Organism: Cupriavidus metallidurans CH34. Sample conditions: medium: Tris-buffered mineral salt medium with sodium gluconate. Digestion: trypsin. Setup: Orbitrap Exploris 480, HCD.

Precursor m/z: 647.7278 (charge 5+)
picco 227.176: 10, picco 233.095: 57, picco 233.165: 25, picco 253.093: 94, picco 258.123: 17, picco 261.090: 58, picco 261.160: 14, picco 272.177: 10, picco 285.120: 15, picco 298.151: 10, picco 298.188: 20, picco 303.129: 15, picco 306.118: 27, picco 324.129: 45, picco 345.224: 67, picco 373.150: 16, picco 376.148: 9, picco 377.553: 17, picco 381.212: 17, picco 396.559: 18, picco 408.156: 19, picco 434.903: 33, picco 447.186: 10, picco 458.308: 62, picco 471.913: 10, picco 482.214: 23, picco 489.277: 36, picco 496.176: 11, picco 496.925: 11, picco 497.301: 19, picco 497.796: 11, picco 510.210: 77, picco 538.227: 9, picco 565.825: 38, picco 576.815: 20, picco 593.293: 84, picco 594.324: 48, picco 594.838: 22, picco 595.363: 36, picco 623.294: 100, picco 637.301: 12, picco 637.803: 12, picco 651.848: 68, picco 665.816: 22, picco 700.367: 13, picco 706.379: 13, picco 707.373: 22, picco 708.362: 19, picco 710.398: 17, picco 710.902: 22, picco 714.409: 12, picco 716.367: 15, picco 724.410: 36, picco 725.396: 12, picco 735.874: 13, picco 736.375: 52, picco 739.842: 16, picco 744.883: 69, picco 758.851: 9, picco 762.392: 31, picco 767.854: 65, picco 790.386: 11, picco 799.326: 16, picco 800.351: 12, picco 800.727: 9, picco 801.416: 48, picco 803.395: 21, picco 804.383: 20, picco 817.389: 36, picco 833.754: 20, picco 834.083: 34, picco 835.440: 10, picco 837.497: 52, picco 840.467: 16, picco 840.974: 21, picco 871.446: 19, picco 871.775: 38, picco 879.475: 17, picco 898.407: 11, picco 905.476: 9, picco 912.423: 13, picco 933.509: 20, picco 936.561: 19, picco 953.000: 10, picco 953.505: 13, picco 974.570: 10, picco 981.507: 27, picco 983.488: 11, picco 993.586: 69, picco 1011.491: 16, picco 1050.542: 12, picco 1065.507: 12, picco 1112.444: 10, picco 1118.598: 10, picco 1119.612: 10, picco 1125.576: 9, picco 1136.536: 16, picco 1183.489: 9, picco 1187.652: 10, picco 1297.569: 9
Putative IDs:
1) HDAWIIVDDAHGFGVLGEN[Deamidated]GHGVLEHLGLR (0.95)
PTMs: deamidation on N19
Elemental formula: C145H216N42O43
Explained intensity: 64%
Bond coverage: 26 of 29
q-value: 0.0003
Organism: Cupriavidus metallidurans
Neutral mass: 3233.603 Da
Identified fragments: 623.294 = b5; 253.093 = b2; 510.210 = b4; 744.883 = y14 2+; 993.586 = y9; 651.848 = y12 2+; 345.224 = y3; 767.854 = b14 2+; 458.308 = y4; 736.375 = b6; 837.497 = y7; 801.416 = y15 2+; 324.129 = b3; 565.825 = y10 2+; 871.775 = y25 3+ isotope; 817.389 = b15 2+; 595.363 = y5; 724.410 = y6; 834.083 = y24 3+ isotope; 434.903 = y12 3+; 762.392 = y22 3+; 981.507 = y19 2+; 306.118 = b3-H2O; 482.214 = a4; 707.373 = y6-NH3; 665.816 = b12 2+; 298.188 = y5 2+; 833.754 = y24 3+; 497.301 = y9 2+; 936.561 = y8; 871.446 = y25 3+; 396.559 = y11 3+; 879.475 = y17 2+; 258.123 = int. AW; 377.553 = y10 3+; 1136.536 = b10; 373.150 = int. DAW; 716.367 = y13 2+; 700.367 = y20 3+; 735.874 = y14-H2O 2+; 953.505 = y18 2+ isotope; 1065.507 = b9; 637.803 = b11 2+ isotope; 637.301 = b11 2+; 496.925 = y14 3+; 835.440 = b7; 953.000 = y18 2+; 1187.652 = y11; 227.176 = int. II; 758.851 = b14-H2O 2+; 800.727 = y23 3+